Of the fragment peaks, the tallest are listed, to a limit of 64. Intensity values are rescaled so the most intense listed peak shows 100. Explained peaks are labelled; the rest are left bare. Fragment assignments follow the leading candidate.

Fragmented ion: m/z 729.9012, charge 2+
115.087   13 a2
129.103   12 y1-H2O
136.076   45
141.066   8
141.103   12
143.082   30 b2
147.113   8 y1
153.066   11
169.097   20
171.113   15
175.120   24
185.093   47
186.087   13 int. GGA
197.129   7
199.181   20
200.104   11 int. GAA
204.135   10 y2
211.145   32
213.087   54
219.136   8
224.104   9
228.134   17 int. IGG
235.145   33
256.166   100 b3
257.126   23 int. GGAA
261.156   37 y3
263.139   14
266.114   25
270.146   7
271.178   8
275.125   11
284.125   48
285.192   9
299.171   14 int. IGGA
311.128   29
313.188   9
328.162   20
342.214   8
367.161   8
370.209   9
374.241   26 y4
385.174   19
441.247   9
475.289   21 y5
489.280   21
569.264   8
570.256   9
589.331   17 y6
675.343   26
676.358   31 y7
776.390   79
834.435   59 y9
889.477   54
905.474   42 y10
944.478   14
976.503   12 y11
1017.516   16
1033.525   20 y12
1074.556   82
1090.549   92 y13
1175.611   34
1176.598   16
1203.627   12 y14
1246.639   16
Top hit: AAIIGGAAGTSNTLGGK
Confidence in the match: confident, 99%
Modified residues: none
Elemental formula: C61H107N19O22
Calculated monoisotopic mass: 1457.7838 Da
Intensity explained: 39%
From protein: Nicotinate phosphoribosyltransferase (HMPREF9195_00319, A0AA87TFJ3)
Residues the ladder does not order: G9-T10

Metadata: Conditions of this sample: organism: Treponema sp. T19; material: cell pellet. The protease used was trypsin. The data come from Q Exactive.